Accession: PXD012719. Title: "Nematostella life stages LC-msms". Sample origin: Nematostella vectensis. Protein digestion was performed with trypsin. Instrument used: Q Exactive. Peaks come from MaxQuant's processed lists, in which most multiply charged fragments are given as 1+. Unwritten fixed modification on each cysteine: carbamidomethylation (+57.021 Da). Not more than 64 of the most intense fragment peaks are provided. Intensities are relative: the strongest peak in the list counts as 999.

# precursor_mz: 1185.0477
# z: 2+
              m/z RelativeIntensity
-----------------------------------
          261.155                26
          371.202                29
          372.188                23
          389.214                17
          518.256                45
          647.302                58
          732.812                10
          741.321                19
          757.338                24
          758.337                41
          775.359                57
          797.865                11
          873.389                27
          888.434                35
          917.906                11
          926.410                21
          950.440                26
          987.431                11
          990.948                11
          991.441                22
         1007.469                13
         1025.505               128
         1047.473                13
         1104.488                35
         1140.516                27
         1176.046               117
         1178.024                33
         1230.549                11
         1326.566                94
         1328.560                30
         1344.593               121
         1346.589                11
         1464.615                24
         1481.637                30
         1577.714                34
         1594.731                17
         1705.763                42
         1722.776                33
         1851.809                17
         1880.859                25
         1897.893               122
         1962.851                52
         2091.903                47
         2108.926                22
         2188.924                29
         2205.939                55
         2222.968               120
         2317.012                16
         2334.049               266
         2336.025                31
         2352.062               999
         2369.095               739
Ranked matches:
1) QVEDERTELEDHLQEEQNK 99%
Mods: none
Chemical formula: C96H153N29O41
Mass error: +1.3 ppm
Intensity explained: 42%
Bond coverage: 12 of 18
Stretches of unproven order: Q1-D4, E5-R6, T7-E8, L9-E10
Labelled peaks: y2 261.16, y3-H2O 371.20, y3-NH3 372.19, y3 389.21, y4 518.26, y5 647.30, b12-NH3++ 732.81, b12++ 741.32, b6 757.34, y6-NH3 758.34, y6 775.36, b13++ 797.87, y7 888.43, b15-NH3++ 917.91, b15++ 926.41, b8 987.43, b16++ 990.95, b16++ isotope 991.44, y8-H2O 1007.47, y8 1025.51, y9 1140.52, parent-H2O++ 1176.05, b11-H2O 1326.57, b11 1344.59, b12-NH3 1464.62, b12 1481.64, b13-NH3 1577.71, b13 1594.73, b14-NH3 1705.76, b14 1722.78, b15 1851.81, y15-NH3 1880.86, y15 1897.89, b16-H2O 1962.85, b17-NH3 2091.90, b17 2108.93, b18-NH3 2205.94, b18 2222.97